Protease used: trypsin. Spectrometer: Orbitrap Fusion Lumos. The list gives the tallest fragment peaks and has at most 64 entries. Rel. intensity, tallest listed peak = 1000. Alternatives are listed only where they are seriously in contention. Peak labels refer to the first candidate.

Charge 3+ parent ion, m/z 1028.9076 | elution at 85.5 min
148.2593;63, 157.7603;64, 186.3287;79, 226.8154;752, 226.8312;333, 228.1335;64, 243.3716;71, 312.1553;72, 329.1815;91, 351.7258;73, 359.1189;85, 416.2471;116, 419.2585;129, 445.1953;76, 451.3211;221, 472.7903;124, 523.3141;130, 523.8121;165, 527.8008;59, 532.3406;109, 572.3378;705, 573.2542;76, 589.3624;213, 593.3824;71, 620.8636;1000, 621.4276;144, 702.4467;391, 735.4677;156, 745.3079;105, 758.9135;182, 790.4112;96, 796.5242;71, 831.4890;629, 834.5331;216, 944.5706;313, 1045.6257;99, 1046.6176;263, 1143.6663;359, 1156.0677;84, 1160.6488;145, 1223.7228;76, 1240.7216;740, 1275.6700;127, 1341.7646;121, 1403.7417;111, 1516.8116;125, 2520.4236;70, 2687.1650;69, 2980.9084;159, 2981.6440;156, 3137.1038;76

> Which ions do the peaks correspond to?
451.3211 y1 +K(tmtpro) | 621.4276 y3 +GL | 735.4677 y4 +N | 834.5331 y5 +V | 1046.6176 y7 +PD | 523.8121 y7++ | 1143.6663 y8 +P | 572.3378 y8++ | 1240.7216 y9 +P | 620.8636 y9++ | 1341.7646 y10 +T | 419.2585 b1 +(tmtpro)-N | 532.3406 b2 +L | 589.3624 b3 +G | 702.4467 b4 +I | 831.4890 b5 +E | 944.5706 b6 +L | 1045.6257 b7 +T | 1160.6488 b8 +D | 1275.6700 b9 +D | 1403.7417 b10 +Q | 1516.8116 b11 +L | 228.1335 LN internal | 312.1553 PDV internal | 329.1815 NIT internal | 359.1189 DDQ internal | 445.1953 LTDD internal

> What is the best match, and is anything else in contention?
(tmtpro)-NLGIELTDDQLNITPPPDVNGLK(tmtpro) (confidence 99%)

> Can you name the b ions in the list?
b1, b2, b3, b4, b5, b6, b7, b8, b9, b10 and b11.

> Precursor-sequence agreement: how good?
Theoretical m/z 1028.9073; mass error +0.3 ppm.

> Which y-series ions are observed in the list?
y1, y3, y4, y5, y7, y8, y9 and y10.